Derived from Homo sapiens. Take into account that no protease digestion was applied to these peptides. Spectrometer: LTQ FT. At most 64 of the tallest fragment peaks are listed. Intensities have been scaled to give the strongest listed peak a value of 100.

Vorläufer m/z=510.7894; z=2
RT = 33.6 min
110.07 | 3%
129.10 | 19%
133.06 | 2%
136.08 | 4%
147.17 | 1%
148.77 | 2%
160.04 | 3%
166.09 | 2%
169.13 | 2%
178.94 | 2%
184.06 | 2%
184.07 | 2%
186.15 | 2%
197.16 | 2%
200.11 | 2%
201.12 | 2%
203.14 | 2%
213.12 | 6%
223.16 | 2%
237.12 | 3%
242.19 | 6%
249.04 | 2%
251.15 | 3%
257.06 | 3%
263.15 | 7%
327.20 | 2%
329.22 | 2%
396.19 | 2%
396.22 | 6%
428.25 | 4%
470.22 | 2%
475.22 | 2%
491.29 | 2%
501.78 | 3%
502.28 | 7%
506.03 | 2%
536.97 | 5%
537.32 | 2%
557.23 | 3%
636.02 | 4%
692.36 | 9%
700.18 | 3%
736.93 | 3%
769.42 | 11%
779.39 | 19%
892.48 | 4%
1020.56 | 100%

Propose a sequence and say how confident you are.
KLSPTKEAF 0.99

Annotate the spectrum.
166.09 y1; 237.12 y2; 692.36 y6; 779.39 y7; 892.48 y8; 242.19 b2; 329.22 b3; 428.25 b8 2+; 502.28 p-NH3 2+; 327.20 internal-PTK